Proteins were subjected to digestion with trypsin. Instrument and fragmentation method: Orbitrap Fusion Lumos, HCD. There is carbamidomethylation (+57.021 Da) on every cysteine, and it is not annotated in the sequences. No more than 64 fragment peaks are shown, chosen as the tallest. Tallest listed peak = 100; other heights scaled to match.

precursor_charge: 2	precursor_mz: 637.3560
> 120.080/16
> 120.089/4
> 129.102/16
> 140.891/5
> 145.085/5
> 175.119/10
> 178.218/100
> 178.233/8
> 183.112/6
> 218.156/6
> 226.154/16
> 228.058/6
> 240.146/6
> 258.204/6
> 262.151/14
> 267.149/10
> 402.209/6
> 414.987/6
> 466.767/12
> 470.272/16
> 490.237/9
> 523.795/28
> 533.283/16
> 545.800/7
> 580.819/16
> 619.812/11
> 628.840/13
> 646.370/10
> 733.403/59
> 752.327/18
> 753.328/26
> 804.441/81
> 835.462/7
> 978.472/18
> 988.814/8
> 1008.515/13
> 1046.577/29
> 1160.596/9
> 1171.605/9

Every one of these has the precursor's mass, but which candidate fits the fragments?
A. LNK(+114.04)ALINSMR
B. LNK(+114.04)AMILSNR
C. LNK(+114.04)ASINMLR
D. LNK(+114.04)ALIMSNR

Pick C, LNK(+114.04)ASINMLR. Match counts for b and y ions: 7 for A, 7 for B, 9 for C and 7 for D.

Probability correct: 99%
Fragment annotation: y1 (175.119); y4 (533.283); y5 (646.370); y6 (733.403); y7 (804.441); y8 (1046.577); y8++ (523.795); y9++ (580.819); b3 (470.272); parent-NH3++ (628.840)